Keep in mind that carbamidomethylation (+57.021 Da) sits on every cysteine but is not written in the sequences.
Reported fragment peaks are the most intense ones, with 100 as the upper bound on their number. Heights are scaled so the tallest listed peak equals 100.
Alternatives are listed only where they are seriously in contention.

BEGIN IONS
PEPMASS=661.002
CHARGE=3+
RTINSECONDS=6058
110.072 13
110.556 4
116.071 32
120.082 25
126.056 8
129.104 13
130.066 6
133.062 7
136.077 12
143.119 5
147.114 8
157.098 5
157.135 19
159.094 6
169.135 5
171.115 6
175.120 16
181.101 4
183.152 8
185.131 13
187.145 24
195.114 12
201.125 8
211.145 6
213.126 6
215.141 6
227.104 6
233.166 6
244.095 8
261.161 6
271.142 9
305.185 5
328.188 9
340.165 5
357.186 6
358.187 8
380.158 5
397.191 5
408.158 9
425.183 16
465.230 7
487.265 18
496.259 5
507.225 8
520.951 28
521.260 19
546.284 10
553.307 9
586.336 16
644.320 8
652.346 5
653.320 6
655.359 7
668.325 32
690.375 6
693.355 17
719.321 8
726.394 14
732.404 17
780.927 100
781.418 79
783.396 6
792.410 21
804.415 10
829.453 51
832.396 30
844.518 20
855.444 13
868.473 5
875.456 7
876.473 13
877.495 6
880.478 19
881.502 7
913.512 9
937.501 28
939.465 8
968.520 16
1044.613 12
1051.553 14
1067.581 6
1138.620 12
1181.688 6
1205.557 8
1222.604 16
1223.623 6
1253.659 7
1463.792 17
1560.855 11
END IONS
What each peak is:
m/z 120.082: F immonium
m/z 159.094: W immonium
m/z 175.120: y1
m/z 181.101: y2^2
m/z 465.230: b8^2
m/z 546.284: y4
m/z 693.355: y5
m/z 719.321: b6
m/z 792.410: y6
m/z 832.396: b7
m/z 875.456: y7-CH4SO
m/z 939.465: y7
Peptide: DFNREGLPLM(ox)VFANWR
Match confidence: 90%
Share of listed intensity explained: 13%; Bonds covered: 9 of 15; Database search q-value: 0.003; Protein: Acetyl-CoA carboxylase 1 (ACACA, Q13085); Residues: 2032-2047; Order taken from the database: D1-G6, A13-N14

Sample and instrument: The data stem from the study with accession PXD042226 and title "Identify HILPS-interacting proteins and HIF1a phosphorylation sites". The biological source of the sample is Homo sapiens. Recorded for this sample: material: RNA pull-down eluate; treatment: bait: biotinylated sense HILPS RNA. Proteins were cut into peptides with trypsin. The peptide ions were fragmented by HCD; the mass spectrometer was Q Exactive.